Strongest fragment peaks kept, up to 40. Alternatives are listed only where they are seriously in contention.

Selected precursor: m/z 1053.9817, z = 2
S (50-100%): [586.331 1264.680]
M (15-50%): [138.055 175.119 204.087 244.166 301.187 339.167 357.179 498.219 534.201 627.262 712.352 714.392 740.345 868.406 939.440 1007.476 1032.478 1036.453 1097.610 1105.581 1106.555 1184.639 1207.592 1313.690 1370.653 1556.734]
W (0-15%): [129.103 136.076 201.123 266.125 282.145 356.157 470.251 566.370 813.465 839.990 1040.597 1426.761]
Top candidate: not identified
Neutral mass: 2105.949 Da

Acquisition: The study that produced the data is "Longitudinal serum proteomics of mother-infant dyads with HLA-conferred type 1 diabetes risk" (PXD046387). The biological source of the sample is Homo sapiens. Sample details: material: serum; clinical group: HLA-conferred type 1 diabetes risk; time: time of delivery. The proteins had been digested by trypsin. For these measurements the instrument was Q Exactive HF and fragmentation was done by HCD.